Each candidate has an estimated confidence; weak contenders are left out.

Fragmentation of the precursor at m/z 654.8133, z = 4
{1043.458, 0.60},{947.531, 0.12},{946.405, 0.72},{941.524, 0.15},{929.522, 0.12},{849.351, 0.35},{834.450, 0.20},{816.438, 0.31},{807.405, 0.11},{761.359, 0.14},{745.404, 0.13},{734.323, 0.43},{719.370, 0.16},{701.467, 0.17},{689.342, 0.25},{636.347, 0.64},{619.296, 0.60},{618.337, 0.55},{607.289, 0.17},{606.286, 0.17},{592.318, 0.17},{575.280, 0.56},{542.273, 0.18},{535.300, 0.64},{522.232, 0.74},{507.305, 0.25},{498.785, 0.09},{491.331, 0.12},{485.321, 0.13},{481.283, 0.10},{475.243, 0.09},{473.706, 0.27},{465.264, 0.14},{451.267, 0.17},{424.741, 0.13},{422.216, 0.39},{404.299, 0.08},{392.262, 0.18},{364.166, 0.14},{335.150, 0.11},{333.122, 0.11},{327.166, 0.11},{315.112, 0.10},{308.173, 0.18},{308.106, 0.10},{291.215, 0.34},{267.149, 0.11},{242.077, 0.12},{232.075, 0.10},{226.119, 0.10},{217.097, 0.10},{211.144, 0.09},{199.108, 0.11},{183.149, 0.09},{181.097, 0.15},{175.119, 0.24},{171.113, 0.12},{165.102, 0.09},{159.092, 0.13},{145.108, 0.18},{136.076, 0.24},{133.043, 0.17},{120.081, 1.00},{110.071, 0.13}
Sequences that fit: {"(+144.10)-YNLTPTIFFC(+57.02)ATPPDDGNLC(+57.02)R": 0.99}
Modified residues: an iTRAQ 4-plex tag on the N-terminus, carbamidomethylation on C10 and carbamidomethylation on C20
Monoisotopic mass: 2615.2270 Da
Precursor error: -1.1 ppm
Intensity explained: 66%
Cleavages seen: 13 of 20
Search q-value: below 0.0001
Protein: Sorbitol dehydrogenase (Sord, Q64442)
Protein's organism: Mus musculus
Measured neutral mass: 2615.224 Da
Order taken from the database: P5-T6, F8-T12, G17-L19
Annotated peaks: 120.081 immonium F, 133.043 immonium C(cam), 136.076 immonium Y, 145.108 whole tag, 171.113 internal-TP-CO, 175.119 y(1)+, 181.097 internal-TP-H2O, 199.108 internal-TP, 232.075 internal-C(+57.02)A, 308.106 internal-FC(+57.02), 308.173 b(1)+, 315.112 internal-C(+57.02)AT-H2O, 333.122 internal-C(+57.02)AT, 335.150 y(2)+, 422.216 b(2)+, 473.706 y(8)++, 507.305 a(3)+, 522.232 y(9)++, 535.300 b(3)+, 618.337 b(4)-H2O+, 619.296 y(5)+, 636.347 b(4)+, 734.323 y(6)+, 816.438 b(6)-H2O+, 834.450 b(6)+, 849.351 y(7)+, 929.522 b(7)-H2O+, 946.405 y(8)+, 947.531 b(7)+, 1043.458 y(9)+

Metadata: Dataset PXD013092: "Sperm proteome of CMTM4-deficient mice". The sample analysed here came from Mus musculus. Sample details: material: sperm; itraq mix: Cmtm4 knockout and wild type. The enzyme used for digestion was trypsin. The spectra were recorded on Q Exactive.